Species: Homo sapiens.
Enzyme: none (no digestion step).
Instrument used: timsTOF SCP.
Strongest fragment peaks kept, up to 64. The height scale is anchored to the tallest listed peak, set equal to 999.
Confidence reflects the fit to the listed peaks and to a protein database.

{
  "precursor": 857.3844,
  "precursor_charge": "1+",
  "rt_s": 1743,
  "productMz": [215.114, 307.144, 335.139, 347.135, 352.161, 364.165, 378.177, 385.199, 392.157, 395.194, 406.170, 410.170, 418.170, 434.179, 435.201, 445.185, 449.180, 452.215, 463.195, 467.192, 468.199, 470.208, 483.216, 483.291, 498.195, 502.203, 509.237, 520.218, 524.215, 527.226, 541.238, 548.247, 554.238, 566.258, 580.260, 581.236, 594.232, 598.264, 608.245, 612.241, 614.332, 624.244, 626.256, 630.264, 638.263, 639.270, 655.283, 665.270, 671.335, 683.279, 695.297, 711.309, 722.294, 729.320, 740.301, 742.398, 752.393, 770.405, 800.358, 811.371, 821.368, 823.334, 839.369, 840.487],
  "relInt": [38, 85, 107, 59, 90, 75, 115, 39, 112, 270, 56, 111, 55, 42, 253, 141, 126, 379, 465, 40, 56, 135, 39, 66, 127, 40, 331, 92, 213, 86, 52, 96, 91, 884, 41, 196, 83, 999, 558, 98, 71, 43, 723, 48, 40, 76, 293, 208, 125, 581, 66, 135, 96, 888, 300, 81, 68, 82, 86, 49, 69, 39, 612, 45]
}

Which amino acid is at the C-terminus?
That is valine (V).

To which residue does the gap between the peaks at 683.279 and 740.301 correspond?
The gap amounts to 57.022; the matching residue is glycine (G) at residue mass 57.021.

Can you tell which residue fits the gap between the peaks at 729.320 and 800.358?
The spacing of 71.038 matches alanine (A), whose residue mass is 71.037.

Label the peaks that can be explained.
395.194: y4 | 452.215: y5 +G | 509.237: y6 +G | 566.258: y7 +G | 729.320: y8 +Y | 800.358: y9 +A | 406.170: b5 | 463.195: b6 +G | 626.256: b7 +Y | 683.279: b8 +G | 740.301: b9 +G | 445.185: b6-H2O | 608.245: b7-H2O | 665.270: b8-H2O | 722.294: b9-H2O | 378.177: a5 | 435.201: a6 | 598.264: a7 | 655.283: a8 | 839.369: p-H2O | 335.139: internal YGGG

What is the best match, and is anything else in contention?
GAYGGGYGGV [confident]

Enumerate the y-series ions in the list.
y4, y5, y6, y7, y8 and y9.

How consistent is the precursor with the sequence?
The m/z calculates to 857.3788, so the error is +6.5 ppm.

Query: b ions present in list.
b5, b6, b7, b8 and b9.

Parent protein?
Keratin, type I cytoskeletal 19 (KRT19, P08727), residues 59 to 68.